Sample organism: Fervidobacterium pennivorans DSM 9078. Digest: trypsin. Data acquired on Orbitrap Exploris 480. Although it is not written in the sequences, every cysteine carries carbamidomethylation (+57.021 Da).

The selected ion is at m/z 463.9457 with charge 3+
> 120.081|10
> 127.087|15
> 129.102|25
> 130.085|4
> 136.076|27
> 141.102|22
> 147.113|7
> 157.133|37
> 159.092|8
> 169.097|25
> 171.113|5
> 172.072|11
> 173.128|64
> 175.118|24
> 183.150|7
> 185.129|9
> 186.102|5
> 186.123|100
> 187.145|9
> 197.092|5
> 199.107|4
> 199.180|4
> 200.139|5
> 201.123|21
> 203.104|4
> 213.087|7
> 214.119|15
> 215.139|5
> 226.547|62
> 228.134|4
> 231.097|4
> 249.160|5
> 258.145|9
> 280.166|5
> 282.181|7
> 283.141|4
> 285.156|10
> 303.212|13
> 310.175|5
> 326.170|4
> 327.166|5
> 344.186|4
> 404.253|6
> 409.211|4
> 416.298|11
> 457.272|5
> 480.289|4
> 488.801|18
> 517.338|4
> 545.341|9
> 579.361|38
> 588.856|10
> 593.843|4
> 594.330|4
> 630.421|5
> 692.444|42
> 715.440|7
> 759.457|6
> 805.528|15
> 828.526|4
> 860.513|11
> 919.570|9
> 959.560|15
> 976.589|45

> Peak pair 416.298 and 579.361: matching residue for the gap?
The spacing comes out at 163.063. That corresponds to tyrosine (Y), residue mass 163.063.

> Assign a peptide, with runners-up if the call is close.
{"NVSLGNLLYLKR": "99%"}

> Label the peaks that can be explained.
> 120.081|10 unassigned
> 127.087|15 unassigned
> 129.102|25 unassigned
> 130.085|4 unassigned
> 136.076|27 Imm-Y
> 141.102|22 unassigned
> 147.113|7 unassigned
> 157.133|37 unassigned
> 159.092|8 unassigned
> 169.097|25 unassigned
> 171.113|5 internal-LG
> 172.072|11 internal-GN
> 173.128|64 internal-SL-CO
> 175.118|24 y1
> 183.150|7 unassigned
> 185.129|9 unassigned
> 186.102|5 unassigned
> 186.123|100 a2
> 187.145|9 unassigned
> 197.092|5 b2-NH3
> 199.107|4 unassigned
> 199.180|4 unassigned
> 200.139|5 y3-NH3^2
> 201.123|21 internal-SL
> 203.104|4 unassigned
> 213.087|7 unassigned
> 214.119|15 b2
> 215.139|5 unassigned
> 226.547|62 unassigned
> 228.134|4 internal-NL
> 231.097|4 unassigned
> 249.160|5 unassigned
> 258.145|9 internal-SLG
> 280.166|5 unassigned
> 282.181|7 unassigned
> 283.141|4 b3-H2O
> 285.156|10 internal-LGN
> 303.212|13 y2
> 310.175|5 unassigned
> 326.170|4 unassigned
> 327.166|5 unassigned
> 344.186|4 unassigned
> 404.253|6 unassigned
> 409.211|4 unassigned
> 416.298|11 y3
> 457.272|5 unassigned
> 480.289|4 y8-NH3^2
> 488.801|18 y8^2
> 517.338|4 unassigned
> 545.341|9 y9^2
> 579.361|38 y4
> 588.856|10 y10^2
> 593.843|4 unassigned
> 594.330|4 unassigned
> 630.421|5 unassigned
> 692.444|42 y5
> 715.440|7 unassigned
> 759.457|6 unassigned
> 805.528|15 y6
> 828.526|4 unassigned
> 860.513|11 unassigned
> 919.570|9 y7
> 959.560|15 y8-NH3
> 976.589|45 y8